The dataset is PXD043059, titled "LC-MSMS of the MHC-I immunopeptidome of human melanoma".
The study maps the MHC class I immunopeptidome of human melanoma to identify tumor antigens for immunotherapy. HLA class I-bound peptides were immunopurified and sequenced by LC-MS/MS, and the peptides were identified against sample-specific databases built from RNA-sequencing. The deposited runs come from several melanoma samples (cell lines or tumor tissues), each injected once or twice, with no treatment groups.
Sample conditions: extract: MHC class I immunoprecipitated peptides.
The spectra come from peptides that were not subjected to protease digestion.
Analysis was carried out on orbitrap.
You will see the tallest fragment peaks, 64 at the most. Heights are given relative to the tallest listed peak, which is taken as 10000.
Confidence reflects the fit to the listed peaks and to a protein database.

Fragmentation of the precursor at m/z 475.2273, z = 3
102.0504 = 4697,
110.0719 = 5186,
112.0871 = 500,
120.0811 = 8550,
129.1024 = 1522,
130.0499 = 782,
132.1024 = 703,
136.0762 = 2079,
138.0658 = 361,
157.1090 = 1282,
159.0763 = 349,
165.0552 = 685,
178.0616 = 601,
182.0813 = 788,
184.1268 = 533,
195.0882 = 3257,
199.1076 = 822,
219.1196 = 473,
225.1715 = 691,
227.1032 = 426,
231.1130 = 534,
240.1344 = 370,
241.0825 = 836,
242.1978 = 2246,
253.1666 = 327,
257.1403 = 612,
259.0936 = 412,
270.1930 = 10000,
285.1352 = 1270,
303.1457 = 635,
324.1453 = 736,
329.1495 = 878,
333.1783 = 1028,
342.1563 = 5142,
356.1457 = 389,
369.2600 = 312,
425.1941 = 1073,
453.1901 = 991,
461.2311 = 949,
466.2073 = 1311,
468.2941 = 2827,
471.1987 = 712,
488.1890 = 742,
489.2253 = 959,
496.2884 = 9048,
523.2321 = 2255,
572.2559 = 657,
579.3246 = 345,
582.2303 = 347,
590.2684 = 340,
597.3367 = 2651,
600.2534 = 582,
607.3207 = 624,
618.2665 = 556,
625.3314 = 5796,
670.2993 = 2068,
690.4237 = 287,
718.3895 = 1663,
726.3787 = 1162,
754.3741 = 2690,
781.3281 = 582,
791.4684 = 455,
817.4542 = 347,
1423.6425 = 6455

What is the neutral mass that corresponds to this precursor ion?
In daltons, 1422.660, from (m/z − 1.00728) × 3.

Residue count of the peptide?
11 residues.

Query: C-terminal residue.
That is tyrosine (Y).

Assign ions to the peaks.
182.0813	y1 +Y
329.1495	y2 +F
466.2073	y3 +H
523.2321	y4 +G
670.2993	y5 +F
270.1930	b2 +RL
184.1268	b3++ +P
496.2884	b4 +E
625.3314	b5 +E
754.3741	b6 +E
781.3281	y6-H2O
253.1666	b2-NH3
240.1344	b4-NH3++
607.3207	b5-H2O
242.1978	a2
468.2941	a4
597.3367	a5
726.3787	a6
195.0882	internal-GH
199.1076	internal-PE-CO
227.1032	internal-PE
241.0825	internal-EE-H2O
257.1403	internal-HF-CO
259.0936	internal-EE
285.1352	internal-HF
342.1563	internal-FGH
356.1457	internal-PEE
471.1987	internal-EFGH
489.2253	internal-FGHF
110.0719	imm. H
112.0871	imm. R-NH3
120.0811	imm. F
136.0762	imm. Y

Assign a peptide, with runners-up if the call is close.
  RLPEEEFGHFY (99%)

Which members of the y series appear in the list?
y1, y2, y3, y4 and y5.

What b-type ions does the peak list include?
b2, b3, b4, b5 and b6.

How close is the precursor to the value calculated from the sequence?
Taking 475.2262 as the calculated m/z, the error equals +2.3 ppm.